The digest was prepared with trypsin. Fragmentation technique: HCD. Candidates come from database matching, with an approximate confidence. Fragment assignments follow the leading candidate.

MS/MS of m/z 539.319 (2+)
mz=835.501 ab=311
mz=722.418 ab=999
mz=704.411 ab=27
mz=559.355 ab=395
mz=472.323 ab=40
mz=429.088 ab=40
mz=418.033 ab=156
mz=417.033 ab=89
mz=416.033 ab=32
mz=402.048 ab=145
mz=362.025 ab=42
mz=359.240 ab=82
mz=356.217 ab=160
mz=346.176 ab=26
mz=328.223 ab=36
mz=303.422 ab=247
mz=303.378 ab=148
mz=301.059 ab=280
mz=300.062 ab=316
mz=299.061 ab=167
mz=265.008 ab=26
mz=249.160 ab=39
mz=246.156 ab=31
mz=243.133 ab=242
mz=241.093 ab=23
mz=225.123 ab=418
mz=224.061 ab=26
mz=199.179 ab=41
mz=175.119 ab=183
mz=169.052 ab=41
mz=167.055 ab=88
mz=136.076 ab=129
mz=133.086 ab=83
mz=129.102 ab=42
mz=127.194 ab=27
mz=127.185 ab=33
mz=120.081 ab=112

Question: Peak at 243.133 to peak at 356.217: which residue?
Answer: Observed 113.084, residue mass 113.084, matched to leucine or isoleucine (L/I).

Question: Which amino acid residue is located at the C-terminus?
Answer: Arginine (R).

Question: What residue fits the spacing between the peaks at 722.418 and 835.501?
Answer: With a residue mass of 113.084, leucine or isoleucine (L/I) matches the gap of 113.083.

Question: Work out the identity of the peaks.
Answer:
* 175.12 = y1 +R
* 246.16 = y2 +A
* 359.24 = y3 +I
* 472.32 = y4 +L
* 559.36 = y5 +S
* 722.42 = y6 +Y
* 835.50 = y7 +I
* 243.13 = b2 +(ac)-SI
* 356.22 = b3 +I
* 704.41 = y6-H2O
* 225.12 = b2-H2O
* 328.22 = a3
* 136.08 = immonium Y

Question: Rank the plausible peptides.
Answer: (ac)-SIIYSLIAR
Conf.: confident, 99%

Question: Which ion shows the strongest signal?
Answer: At m/z 722.418 the ion is y6, which denotes the last 6 residues (YSLIAR), charge 1+.

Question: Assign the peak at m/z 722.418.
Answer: That peak, m/z 722.418, is y6: the last 6 residues (YSLIAR), charge 1+.